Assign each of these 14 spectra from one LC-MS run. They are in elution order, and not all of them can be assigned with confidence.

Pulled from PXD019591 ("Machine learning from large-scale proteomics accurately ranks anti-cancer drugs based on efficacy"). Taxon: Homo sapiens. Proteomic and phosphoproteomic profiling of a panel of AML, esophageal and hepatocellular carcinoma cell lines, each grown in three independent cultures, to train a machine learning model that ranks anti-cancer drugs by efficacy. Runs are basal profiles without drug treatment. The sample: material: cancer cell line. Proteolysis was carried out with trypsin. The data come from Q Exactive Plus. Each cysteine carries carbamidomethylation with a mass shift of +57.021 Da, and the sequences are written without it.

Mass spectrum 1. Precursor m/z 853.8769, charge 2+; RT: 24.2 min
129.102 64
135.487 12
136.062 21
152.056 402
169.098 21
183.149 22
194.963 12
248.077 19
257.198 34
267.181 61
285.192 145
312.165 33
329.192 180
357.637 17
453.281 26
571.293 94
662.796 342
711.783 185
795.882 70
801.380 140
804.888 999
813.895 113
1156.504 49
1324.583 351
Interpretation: KGVPAGNS[Phospho]DTEGGQPGR [0.90]
Mods: phosphorylation on S8; Formula: C65H108N23O29P; Precursor mass error: -1.7 ppm; From protein: Apoptotic chromatin condensation inducer in the nucleus (ACIN1, Q9UKV3); Precursor neutral mass: 1705.739 Da; Termini: one end was not made by the enzyme; Order taken from the database: K1-V3, P4-A5, G6-D9, T10-E11, G12-Q14, P15-R17
Annotated peaks:
804.888	parent-H3PO4(2+)
1324.583	y14-H3PO4
662.796	y14-H3PO4(2+)
711.783	y14(2+)
329.192	y3
285.192	b3
801.380	y8
571.293	y6
267.181	b3-H2O
1156.504	y12-H3PO4
257.198	a3
312.165	y3-NH3
453.281	b5
169.098	b2-NH3

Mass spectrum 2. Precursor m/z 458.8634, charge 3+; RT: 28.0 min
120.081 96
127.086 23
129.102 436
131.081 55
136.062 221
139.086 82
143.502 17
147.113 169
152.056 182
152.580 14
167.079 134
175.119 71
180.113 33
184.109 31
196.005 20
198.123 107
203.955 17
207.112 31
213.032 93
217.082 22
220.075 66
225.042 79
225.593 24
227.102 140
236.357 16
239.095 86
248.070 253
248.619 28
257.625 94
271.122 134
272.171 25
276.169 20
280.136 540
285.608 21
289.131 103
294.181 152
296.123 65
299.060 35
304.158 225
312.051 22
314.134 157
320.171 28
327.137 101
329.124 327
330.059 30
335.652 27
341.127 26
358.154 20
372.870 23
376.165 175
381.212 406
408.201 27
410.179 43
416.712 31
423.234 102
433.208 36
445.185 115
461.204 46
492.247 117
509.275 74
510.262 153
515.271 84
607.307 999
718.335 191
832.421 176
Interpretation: SCKS[Phospho]PQPESFK [0.99]
Mods: phosphorylation on S4; Formula: C55H88N15O22PS; Precursor mass error: -0.2 ppm; From protein: Proliferation marker protein Ki-67 (MKI67, P46013); Precursor neutral mass: 1373.568 Da; Termini: one end was not made by the enzyme; Order taken from the database: S1-C2, P5-Q6, P7-E8
Annotated peaks:
607.307	y5
129.102	y1-H2O
381.212	y3
248.070	b2
304.158	y5(2+)
718.335	y6-NH3
832.421	y7
376.165	b3
147.113	y1
314.134	PES internal
294.181	y2
227.102	PE internal
492.247	y4-H2O
445.185	b4-H3PO4
289.131	CK internal
120.081	immonium F
515.271	y9-H3PO4(2+)
220.075	a2
296.123	PES-H2O internal
461.204	PESF internal
416.712	y7(2+)
335.652	b6-H3PO4(2+)
408.201	y7-NH3(2+)
217.082	ES internal
276.169	y2-H2O
358.154	b3-H2O

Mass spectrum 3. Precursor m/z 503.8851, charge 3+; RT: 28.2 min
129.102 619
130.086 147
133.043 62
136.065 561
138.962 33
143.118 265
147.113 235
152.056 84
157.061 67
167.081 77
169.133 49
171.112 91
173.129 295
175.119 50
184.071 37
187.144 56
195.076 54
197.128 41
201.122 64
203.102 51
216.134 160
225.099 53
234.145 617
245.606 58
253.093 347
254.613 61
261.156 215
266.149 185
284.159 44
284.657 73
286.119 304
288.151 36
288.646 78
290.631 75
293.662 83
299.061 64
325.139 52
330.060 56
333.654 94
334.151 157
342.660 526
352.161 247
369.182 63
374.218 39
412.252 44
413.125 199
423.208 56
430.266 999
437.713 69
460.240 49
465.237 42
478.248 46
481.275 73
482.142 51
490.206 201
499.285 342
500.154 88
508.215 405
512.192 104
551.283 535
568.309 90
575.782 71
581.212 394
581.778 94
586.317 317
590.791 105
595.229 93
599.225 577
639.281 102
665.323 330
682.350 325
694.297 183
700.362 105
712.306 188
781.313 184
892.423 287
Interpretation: VDHCSLNSS[Phospho]PVSK [0.95]
Mods: phosphorylation on S9; Formula: C58H97N18O25PS; Precursor mass error: +0.3 ppm; From protein: Isoform 4 of CUGBP Elav-like family member 1 (CELF1, Q92879-4); Precursor neutral mass: 1508.633 Da; Termini: one end was not made by the enzyme; Order taken from the database: V1-H3, N7-S9, P10-V11
Annotated peaks:
430.266	y4
129.102	y1-H2O
234.145	y2
599.225	b5
581.212	b5-H2O
499.285	y5-H3PO4
586.317	y6-H3PO4
352.161	b3
147.113	y1
413.125	DHC internal
712.306	b6
266.149	PVS-H2O internal
781.313	y7-NH3
694.297	b6-H2O
216.134	y2-H2O
334.151	b3-H2O
130.086	y1-NH3
700.362	y7-H3PO4
512.192	b4
500.154	DHCS internal
293.662	y6-H3PO4(2+)
133.043	immonium C(cam)
284.159	PVS internal
412.252	y4-H2O

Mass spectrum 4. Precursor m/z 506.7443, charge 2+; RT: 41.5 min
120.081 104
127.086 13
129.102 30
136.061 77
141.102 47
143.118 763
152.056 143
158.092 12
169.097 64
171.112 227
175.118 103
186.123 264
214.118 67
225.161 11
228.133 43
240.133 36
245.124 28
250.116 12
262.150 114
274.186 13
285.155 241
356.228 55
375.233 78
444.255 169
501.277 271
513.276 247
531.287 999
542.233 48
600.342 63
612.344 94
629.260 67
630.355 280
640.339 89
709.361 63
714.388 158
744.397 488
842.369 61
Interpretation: GLNVSS[Phospho]ISR [0.98]
Mods: phosphorylation on S6; Formula: C38H70N13O17P; Precursor mass error: -1.0 ppm; From protein: SAP domain-containing ribonucleoprotein (SARNP, P82979); Precursor neutral mass: 1011.474 Da; Termini: one end was not made by the enzyme; Order taken from the database: G1-L2
Annotated peaks:
531.287	y5-H3PO4
143.118	a2
744.397	y7-H3PO4
630.355	y6-H3PO4
186.123	NV-CO internal
285.155	b3
171.112	b2
444.255	y4-H3PO4
262.150	y2
175.118	y1
375.233	y3
629.260	y5
214.118	NV internal
842.369	y7
542.233	y4
228.133	LN internal
245.124	y2-NH3
158.092	y1-NH3

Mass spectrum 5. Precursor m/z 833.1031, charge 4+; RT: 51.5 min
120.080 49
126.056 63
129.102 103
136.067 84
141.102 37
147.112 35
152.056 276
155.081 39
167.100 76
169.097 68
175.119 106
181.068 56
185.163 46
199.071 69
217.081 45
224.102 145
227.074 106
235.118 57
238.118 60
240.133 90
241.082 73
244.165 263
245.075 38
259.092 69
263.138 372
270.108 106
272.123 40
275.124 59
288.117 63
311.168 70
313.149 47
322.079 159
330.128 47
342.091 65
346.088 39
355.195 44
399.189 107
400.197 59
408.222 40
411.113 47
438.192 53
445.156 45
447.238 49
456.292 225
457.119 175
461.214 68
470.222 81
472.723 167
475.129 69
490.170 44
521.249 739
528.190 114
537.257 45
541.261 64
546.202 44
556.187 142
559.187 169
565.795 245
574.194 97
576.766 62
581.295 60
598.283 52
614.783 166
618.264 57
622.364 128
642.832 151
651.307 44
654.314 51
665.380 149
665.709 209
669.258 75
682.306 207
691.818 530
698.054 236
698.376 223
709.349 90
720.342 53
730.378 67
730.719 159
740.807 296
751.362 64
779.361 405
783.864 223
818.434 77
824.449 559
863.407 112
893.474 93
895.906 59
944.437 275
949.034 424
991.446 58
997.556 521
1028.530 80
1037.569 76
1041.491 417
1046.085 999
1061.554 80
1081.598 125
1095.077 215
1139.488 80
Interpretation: EDDDVIVNKPHVS[Phospho]DEEEEEPPFYHHPF [0.90]
Mods: phosphorylation on S13; Formula: C145H202N35O54P; Precursor mass error: -1.2 ppm; From protein: Protein SON (SON, P18583); Precursor neutral mass: 3328.383 Da; Termini: one end was not made by the enzyme; Order taken from the database: E1-D2, I6-E19, P21-Y23, P26-F27
Annotated peaks:
521.249	y8(2+)
1041.491	y8
779.361	PPFYHH internal
263.138	y2
944.437	y7
682.306	PFYHH internal
457.119	b4-H2O
472.723	y7(2+)
556.187	b5-H2O
574.194	b5
475.129	b4
342.091	b3-H2O
576.766	y9-H2O(2+)
400.197	y3
120.080	immonium F
330.128	DDV internal
445.156	DDDV internal
537.257	y4
217.081	a2
546.202	a5
346.088	DDD internal
245.075	b2

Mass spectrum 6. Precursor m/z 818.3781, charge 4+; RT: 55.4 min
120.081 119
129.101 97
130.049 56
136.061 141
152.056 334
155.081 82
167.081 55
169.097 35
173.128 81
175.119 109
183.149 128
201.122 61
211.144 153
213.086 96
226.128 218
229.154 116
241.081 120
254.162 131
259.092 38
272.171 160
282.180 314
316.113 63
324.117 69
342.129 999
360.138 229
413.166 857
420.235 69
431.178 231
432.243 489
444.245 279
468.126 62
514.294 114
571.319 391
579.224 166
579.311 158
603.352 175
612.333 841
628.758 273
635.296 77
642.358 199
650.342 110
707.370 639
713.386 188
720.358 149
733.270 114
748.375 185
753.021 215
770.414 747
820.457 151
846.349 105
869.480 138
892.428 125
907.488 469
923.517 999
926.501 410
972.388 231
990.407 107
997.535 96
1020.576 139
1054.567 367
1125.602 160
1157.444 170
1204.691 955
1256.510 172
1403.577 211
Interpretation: N[Deamidated]GDS[Phospho]QHSASSANVFPKESPTQISIGAFPSTK [0.50]; NGDS[Phospho]QHSASSAN[Deamidated]VFPKESPTQISIGAFPSTK [0.05]
Precursor neutral mass: 3269.483 Da
Annotated peaks (first sequence):
707.370	y7
432.243	y4
907.488	y9
579.311	y5
820.457	y8
1020.576	y10
120.081	immonium F
733.270	b14-H2O(2+)
650.342	y6
846.349	b16-NH3(2+)
129.101	y1-H2O

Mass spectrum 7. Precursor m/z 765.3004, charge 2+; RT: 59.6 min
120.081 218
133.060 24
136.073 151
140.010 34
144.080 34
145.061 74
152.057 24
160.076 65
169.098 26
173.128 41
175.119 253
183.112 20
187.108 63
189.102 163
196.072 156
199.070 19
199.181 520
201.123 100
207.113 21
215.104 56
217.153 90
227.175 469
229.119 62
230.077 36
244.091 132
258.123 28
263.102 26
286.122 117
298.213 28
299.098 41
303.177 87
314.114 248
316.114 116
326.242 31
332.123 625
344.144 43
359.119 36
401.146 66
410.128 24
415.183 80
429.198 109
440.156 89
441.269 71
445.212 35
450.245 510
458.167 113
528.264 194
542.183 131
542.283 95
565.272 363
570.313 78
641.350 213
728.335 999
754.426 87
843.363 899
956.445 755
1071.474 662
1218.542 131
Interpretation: GSS[Phospho]FDLDYDFQR [0.95]; GS[Phospho]SFDLDYDFQR [0.05]
Mods: phosphorylation on S3; Formula: C64H89N16O26P; Precursor mass error: -0.6 ppm; From protein: Isoform C1 of Heterogeneous nuclear ribonucleoproteins C1/C2 (HNRNPC, P07910-2); Precursor neutral mass: 1528.586 Da; Termini: one end was not made by the enzyme; Order taken from the database: G1-S2
Annotated peaks (first sequence):
728.335	y5
843.363	y6
956.445	y7
1071.474	y8
450.245	y3
565.272	y4
175.119	y1
120.081	immonium F
1218.542	y9
201.123	DL-CO internal
303.177	y2
145.061	b2
229.119	DL internal
344.144	DLD internal
263.102	FD internal

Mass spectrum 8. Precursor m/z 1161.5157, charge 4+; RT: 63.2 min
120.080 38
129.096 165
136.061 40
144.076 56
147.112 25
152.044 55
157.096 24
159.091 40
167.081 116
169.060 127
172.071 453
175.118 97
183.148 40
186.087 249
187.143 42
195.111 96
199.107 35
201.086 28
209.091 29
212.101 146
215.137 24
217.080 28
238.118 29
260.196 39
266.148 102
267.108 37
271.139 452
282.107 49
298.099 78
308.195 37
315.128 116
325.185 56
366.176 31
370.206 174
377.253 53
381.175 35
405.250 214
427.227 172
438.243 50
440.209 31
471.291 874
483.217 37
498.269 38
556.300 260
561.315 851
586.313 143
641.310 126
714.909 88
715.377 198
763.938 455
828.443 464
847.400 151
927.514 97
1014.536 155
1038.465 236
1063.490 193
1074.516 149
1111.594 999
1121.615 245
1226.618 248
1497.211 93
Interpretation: GQEPNDTNQYLKPPSRPS[Phospho]PDSSES[Phospho]DWETLDPSVLEDPNLK with an M+1 precursor [0.10]; GQEPNDTNQYLKPPSRPS[Phospho]PDSS[Phospho]ESDWETLDPSVLEDPNLK with an M+1 precursor [0.10]; GQEPNDTNQYLKPPSRPS[Phospho]PDS[Phospho]SESDWETLDPSVLEDPNLK with an M+1 precursor [0.10]; GQEPNDTNQYLKPPS[Phospho]RPS[Phospho]PDSSESDWETLDPSVLEDPNLK with an M+1 precursor [0.10]
Precursor neutral mass: 4642.034 Da (M+1 peak)
Annotated peaks (first sequence):
1111.594	y10
471.291	y4
828.443	y7
556.300	y10(2+)
186.087	b2
1226.618	y11
405.250	YLK internal
1014.536	y9
586.313	y5
169.060	b2-NH3
641.310	PSVLED internal
315.128	b3
927.514	y8
298.099	b3-NH3
325.185	PNL internal
438.243	PPSR internal
159.091	immonium W
260.196	y2
440.209	DPNL internal
147.112	y1

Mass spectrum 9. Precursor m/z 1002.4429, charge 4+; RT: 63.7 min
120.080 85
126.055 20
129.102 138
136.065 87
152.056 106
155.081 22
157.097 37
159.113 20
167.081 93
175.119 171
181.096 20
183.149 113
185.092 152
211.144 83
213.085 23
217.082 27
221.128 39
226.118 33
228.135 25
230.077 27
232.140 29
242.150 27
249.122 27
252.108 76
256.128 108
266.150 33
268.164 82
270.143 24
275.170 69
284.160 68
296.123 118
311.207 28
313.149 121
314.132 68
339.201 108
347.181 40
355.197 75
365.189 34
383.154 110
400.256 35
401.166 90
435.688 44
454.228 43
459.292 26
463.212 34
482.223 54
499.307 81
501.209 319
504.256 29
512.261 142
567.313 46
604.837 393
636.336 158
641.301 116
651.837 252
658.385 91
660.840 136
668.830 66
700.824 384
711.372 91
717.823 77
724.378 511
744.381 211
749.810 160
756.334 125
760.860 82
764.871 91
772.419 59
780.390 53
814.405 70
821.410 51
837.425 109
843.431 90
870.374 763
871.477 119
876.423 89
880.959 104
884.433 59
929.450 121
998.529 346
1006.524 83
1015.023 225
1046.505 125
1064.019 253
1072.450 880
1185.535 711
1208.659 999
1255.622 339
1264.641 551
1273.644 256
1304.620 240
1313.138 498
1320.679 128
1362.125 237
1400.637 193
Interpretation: HNLFEDNMALPS[Phospho]ESVSSLTDLKPPTGS[Phospho]NQAS[Phospho]PARR [0.20]; HNLFEDNMALPSES[Phospho]VSSLTDLKPPTGS[Phospho]NQAS[Phospho]PARR [0.15]; HNLFEDNMALPSESVS[Phospho]SLTDLKPPTGS[Phospho]NQAS[Phospho]PARR [0.10]; HNLFEDNMALPS[Phospho]ESVSSLTDLKPPT[Phospho]GSNQAS[Phospho]PARR [0.10]
Precursor neutral mass: 4005.742 Da
Annotated peaks (first sequence):
1072.450	b9
870.374	b7
1185.535	b10
700.824	y13-H3PO4(2+)
501.209	b8(2+)
1400.637	y13-H3PO4
175.119	y1
749.810	y13(2+)
512.261	b4
756.334	b6
929.450	y17-H3PO4(2+)
641.301	b5
256.128	PTG internal
764.871	y14-H3PO4(2+)
120.080	immonium F
499.307	y4
252.108	b2
821.410	y15-H3PO4(2+)
435.688	b7(2+)
347.181	b3-H2O
365.189	b3

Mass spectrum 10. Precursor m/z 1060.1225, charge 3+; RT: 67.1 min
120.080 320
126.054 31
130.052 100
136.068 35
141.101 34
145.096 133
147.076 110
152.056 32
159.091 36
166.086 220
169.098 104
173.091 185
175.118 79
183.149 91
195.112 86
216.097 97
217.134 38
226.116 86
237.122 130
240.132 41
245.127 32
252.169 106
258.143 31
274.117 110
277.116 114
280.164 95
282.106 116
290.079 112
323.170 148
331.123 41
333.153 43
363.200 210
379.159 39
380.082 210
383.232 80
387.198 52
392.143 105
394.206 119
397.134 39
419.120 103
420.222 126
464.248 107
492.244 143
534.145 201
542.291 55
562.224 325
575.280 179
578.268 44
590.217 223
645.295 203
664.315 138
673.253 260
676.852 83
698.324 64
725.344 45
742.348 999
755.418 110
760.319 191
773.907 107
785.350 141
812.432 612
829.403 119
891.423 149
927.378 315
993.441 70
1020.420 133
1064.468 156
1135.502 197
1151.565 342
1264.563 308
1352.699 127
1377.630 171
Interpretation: IENDQQHQAAELECEEDVIPDS[Phospho]PITAF [0.85]
Mods: phosphorylation on S22; Formula: C131H201N34O54PS; Precursor mass error: -0.9 ppm; From protein: DNA endonuclease RBBP8 (RBBP8, Q99708); Precursor neutral mass: 3177.346 Da; Termini: one end was not made by the enzyme; Order taken from the database: I1-Q8, E13-D17, V18-I19, P20-T25
Annotated peaks:
120.080	immonium F
927.378	y8
1264.563	b11
590.217	PDS[Phospho]PI internal
166.086	y1
380.082	PDS[Phospho] internal
534.145	CEED internal
1135.502	b10
1377.630	b12
1064.468	b9
1020.420	b17(2+)
237.122	y2
829.403	y8-H3PO4
419.120	ECE internal
993.441	b8

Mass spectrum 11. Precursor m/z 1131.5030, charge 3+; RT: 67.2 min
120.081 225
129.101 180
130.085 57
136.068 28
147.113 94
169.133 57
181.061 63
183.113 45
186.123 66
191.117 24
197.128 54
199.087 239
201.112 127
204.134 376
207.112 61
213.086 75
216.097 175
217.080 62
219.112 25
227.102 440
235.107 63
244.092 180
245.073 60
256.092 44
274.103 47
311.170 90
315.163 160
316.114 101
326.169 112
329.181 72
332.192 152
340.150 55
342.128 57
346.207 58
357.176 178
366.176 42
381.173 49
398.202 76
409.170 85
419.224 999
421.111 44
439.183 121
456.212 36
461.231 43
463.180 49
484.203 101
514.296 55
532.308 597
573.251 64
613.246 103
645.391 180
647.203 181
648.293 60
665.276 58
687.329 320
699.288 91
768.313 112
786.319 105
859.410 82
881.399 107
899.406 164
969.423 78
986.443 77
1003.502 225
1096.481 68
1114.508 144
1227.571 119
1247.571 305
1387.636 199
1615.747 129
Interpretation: QDLSEGSSISQLSFAEDIS[Phospho]ADEDDQILSQGK [0.80]; QDLSEGS[Phospho]SISQLSFAEDISADEDDQILSQGK [0.05]
From protein: Ribosomal RNA processing protein 1 homolog B (RRP1B, Q14684); Precursor neutral mass: 3391.487 Da
Annotated peaks (first sequence):
419.224	y4
532.308	y5
204.134	y2
1247.571	y11
120.081	immonium F
1003.502	y9
1387.636	y13-H3PO4
244.092	b2
129.101	y1-H2O
645.391	y6
357.176	b3
216.097	a2
899.406	b9-H2O
315.163	y3-NH3
332.192	y3
1114.508	b11-H2O
1615.747	y15-H3PO4
201.112	y4-H2O(2+)
786.319	b8-H2O
613.246	b6-NH3
316.114	AED internal
147.113	y1
699.288	b7-H2O
986.443	b10-H2O
329.181	a3
186.123	y2-H2O
573.251	b5
235.107	SF internal
217.080	SE internal
207.112	SF-CO internal
130.085	y1-NH3
514.296	y5-H2O
340.150	b3-NH3
463.180	FAED internal
274.103	SEG internal
256.092	SEG-H2O internal
219.112	FA internal
191.117	FA-CO internal

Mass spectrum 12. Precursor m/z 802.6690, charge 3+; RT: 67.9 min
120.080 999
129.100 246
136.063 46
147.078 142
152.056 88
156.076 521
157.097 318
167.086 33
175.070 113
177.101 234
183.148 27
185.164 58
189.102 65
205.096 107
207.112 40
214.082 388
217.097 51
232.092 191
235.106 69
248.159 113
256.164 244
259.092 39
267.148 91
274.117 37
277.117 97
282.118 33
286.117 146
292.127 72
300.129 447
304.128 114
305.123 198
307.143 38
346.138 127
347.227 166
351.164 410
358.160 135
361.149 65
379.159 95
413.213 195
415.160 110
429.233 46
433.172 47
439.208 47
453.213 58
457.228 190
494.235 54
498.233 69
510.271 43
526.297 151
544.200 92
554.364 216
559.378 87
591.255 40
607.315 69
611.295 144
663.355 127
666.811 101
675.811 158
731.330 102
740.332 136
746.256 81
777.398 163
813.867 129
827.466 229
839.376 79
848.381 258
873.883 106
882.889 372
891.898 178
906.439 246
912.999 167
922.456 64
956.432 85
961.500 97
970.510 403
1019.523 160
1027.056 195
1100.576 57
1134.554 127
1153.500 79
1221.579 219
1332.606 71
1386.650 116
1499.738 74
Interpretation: SSGFFSS[Phospho]FEESDIENHLISGH [0.90]; SSGFFS[Phospho]SFEESDIENHLISGH [0.10]
Mods: phosphorylation on S7; Formula: C102H145N26O40P; Precursor mass error: +0.1 ppm; From protein: TBC1 domain family member 1 (TBC1D1, Q86TI0); Precursor neutral mass: 2404.985 Da; Termini: one end was not made by the enzyme; Order taken from the database: F5-S7, S19-G20
Annotated peaks (first sequence):
120.080	immonium F
156.076	y1
300.129	y3
351.164	a4
214.082	b3-H2O
848.381	y15-H3PO4(2+)
906.439	y8
177.101	GF-CO internal
1221.579	y11
413.213	y4
232.092	b3
891.898	y16-H3PO4(2+)
777.398	y7
1019.523	y9
675.811	y12(2+)
526.297	y5
611.295	y11(2+)
147.078	a2
740.332	y13(2+)
358.160	DIE internal
813.867	y14(2+)
1134.554	y10
663.355	y6
175.070	b2
205.096	GF internal
731.330	y13-H2O(2+)
666.811	y12-H2O(2+)
277.117	FE internal
379.159	b4
292.127	SGF internal
1332.606	y12-H2O
235.106	FS internal
361.149	b4-H2O
494.235	IENH internal
217.097	FS-H2O internal
510.271	y9(2+)
207.112	y4(2+)
259.092	EE internal
274.117	SGF-H2O internal
282.118	y3-H2O

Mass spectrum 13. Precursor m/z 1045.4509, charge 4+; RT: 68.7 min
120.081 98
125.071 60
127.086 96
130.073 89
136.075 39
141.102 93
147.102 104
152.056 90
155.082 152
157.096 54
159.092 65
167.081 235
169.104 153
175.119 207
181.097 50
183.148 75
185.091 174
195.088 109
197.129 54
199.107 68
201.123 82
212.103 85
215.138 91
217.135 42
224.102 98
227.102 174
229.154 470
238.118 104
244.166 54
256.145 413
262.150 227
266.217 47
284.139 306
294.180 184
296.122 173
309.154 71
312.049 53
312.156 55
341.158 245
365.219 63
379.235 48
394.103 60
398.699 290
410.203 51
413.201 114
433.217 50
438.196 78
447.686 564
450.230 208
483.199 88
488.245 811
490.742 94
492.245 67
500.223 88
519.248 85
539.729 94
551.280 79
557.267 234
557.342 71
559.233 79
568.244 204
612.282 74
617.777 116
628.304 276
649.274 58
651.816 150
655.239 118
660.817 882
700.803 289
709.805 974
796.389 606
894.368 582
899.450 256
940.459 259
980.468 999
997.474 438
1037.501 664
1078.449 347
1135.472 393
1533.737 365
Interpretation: QSHFPETLGPPSASS[Phospho]PESPVLAAS[Phospho]PEPWGPSPAAS[Phospho]PESR [0.20]; QSHFPETLGPPSASS[Phospho]PES[Phospho]PVLAASPEPWGPSPAAS[Phospho]PESR [0.20]; QSHFPETLGPPSASSPES[Phospho]PVLAAS[Phospho]PEPWGPSPAAS[Phospho]PESR [0.15]; QSHFPETLGPPS[Phospho]ASS[Phospho]PESPVLAASPEPWGPSPAAS[Phospho]PESR [0.05]
Precursor neutral mass: 4177.774 Da
Annotated peaks (first sequence):
980.468	y10-H3PO4
709.805	y13(2+)
660.817	y13-H3PO4(2+)
488.245	y4
1037.501	y11-H3PO4
796.389	y8-H3PO4
894.368	y8
447.686	y8(2+)
997.474	b9
256.145	PW-CO internal
1135.472	y11
1078.449	y10
284.139	PW internal
398.699	y8-H3PO4(2+)
700.803	y13-H2O(2+)
628.304	y6-H3PO4
940.459	b8
341.158	PWG internal
167.081	PS-H2O internal
557.267	y5-H3PO4
262.150	y2
175.119	y1
568.244	y11(2+)
185.091	PS internal
227.102	PE internal
155.082	GP internal
655.239	y5
413.201	ESPV internal
120.081	immonium F
127.086	GP-CO internal
539.729	y10(2+)
490.742	y10-H3PO4(2+)
215.138	TL internal
483.199	b4-NH3
500.223	b4
519.248	y11-H3PO4(2+)
559.233	y11-H2O(2+)
199.107	PE-CO internal
159.092	immonium W
365.219	LGPP internal
157.096	PS-CO internal
197.129	PV internal

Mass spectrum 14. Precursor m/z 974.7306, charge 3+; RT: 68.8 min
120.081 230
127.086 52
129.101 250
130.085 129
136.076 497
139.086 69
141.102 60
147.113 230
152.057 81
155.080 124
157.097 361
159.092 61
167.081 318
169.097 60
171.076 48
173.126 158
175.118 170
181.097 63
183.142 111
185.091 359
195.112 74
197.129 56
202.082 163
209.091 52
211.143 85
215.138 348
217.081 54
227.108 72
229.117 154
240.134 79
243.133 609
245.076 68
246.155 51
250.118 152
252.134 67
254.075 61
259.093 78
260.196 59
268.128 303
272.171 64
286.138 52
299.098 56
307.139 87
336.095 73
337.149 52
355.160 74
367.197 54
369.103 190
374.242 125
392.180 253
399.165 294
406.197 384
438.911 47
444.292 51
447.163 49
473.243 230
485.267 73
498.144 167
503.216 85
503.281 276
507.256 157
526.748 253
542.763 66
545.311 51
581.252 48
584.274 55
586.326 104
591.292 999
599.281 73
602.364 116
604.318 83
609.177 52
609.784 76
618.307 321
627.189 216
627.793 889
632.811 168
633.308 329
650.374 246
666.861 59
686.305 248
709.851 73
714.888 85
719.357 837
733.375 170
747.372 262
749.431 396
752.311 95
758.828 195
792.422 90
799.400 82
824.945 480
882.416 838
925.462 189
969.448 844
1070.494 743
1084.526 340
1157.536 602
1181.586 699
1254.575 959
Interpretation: NSN[Deamidated]MS[Phospho]DEFISLSPGT[Phospho]PPSTLSSSSYR [0.55]; N[Deamidated]SNMS[Phospho]DEFISLSPGT[Phospho]PPSTLSSSSYR [0.15]; NSNMSDEFISLS[Phospho]PGT[Phospho]PPSTLSSSSYR with an M+1 precursor [0.05]; NSNMS[Phospho]DEFISLSPGT[Phospho]PPSTLSSSSYR with an M+1 precursor [0.05]
From protein: BRCA1-associated RING domain protein 1 (BARD1, Q99728); Precursor neutral mass: 2921.170 Da
Annotated peaks (first sequence):
591.292	y11(2+)
1254.575	y23-H3PO4(2+)
969.448	y9-H2O
882.416	y8-H2O
1181.586	y11
136.076	immonium Y
1084.526	y10
268.128	PST-H2O internal
686.305	y6
120.081	immonium F
758.828	y14(2+)
175.118	y1
632.811	y12-H3PO4(2+)
202.082	b2
799.400	y7
709.851	y14-H3PO4(2+)
336.095	PGT[Phospho] internal
599.281	y5
542.763	y10(2+)
299.098	b3-H2O
286.138	PST internal